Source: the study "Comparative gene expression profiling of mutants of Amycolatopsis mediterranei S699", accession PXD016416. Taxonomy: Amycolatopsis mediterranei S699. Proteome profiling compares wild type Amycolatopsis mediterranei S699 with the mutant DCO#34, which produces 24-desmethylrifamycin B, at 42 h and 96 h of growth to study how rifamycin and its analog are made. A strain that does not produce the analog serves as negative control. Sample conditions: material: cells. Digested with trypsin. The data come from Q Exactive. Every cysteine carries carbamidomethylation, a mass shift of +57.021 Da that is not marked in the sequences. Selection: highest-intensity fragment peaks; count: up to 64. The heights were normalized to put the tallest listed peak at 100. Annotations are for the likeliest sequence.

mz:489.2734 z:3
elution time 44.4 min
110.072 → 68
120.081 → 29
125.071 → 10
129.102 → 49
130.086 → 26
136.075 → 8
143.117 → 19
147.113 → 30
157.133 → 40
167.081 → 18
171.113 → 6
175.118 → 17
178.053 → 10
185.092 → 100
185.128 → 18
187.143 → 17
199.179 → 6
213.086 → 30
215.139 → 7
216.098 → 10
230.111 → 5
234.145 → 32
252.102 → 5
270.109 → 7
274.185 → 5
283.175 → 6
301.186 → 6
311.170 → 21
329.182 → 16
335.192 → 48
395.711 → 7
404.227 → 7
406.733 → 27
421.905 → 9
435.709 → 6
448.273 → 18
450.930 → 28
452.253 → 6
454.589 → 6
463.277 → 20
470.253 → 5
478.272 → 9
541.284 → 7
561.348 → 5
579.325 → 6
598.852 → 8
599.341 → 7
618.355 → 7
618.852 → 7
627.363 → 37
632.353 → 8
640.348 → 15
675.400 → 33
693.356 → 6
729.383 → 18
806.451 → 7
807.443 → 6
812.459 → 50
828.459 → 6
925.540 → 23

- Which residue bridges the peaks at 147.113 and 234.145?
  Gap 87.032: serine (S), residue mass 87.032.

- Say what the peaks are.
  110.072: immonium H; 129.102: y(1)-H2O; 130.086: y(1)-NH3; 147.113: y(1); 185.092: a(2); 187.143: int TI-CO; 213.086: b(2); 215.139: int TI; 216.098: int GGT; 234.145: y(2); 252.102: b(3)-H2O; 270.109: b(3); 329.182: int GGTI; 335.192: y(3); 406.733: y(7)²⁺; 448.273: y(4); 450.930: y(13)³⁺; 463.277: y(8)²⁺; 598.852: y(11)²⁺; 618.355: y(12)-H2O²⁺; 618.852: y(12)-NH3²⁺; 627.363: y(12)²⁺; 675.400: y(6); 812.459: y(7); 925.540: y(8)

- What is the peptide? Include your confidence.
  DPGGTIIHNLITSK
Confidence: 0.99